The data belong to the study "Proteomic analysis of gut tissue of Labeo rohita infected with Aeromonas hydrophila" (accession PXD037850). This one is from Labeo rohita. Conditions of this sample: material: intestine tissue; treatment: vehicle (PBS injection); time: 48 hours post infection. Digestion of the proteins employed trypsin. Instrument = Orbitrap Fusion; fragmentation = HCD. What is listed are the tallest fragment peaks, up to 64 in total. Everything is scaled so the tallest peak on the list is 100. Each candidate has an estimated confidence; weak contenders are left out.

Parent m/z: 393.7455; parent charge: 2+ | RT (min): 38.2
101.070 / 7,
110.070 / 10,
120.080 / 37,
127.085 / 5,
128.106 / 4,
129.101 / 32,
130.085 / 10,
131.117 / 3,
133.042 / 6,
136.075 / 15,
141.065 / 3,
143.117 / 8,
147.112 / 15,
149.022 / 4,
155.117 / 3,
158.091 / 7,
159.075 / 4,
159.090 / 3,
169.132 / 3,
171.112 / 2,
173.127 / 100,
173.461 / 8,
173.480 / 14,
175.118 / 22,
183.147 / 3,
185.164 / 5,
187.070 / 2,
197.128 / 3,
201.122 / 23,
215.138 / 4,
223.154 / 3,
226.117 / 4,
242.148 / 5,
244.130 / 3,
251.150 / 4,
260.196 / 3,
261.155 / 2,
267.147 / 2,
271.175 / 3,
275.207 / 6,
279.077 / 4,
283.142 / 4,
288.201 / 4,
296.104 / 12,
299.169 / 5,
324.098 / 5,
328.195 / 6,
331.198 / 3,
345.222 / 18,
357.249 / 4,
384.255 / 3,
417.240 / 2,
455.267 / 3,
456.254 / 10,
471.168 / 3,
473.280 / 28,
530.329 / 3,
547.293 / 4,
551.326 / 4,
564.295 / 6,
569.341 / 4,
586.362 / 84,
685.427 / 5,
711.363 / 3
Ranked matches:
#1 TVLQGIR (high)
Modifications: none
Molecular formula: C34H63N11O10
Intensity explained: 55%
Stretches of unproven order: none
Fragment assignments: 173.127 = a2; 586.362 = y5; 473.280 = y4; 201.122 = b2; 175.118 = y1; 345.222 = y3; 456.254 = y4-NH3; 143.117 = internal GI-CO; 101.070 = Imm-Q; 158.091 = y1-NH3; 328.195 = y3-NH3; 299.169 = internal LQG; 685.427 = y6; 242.148 = internal LQ; 288.201 = y2; 569.341 = y5-NH3; 271.175 = y2-NH3; 455.267 = y4-H2O; 171.112 = internal GI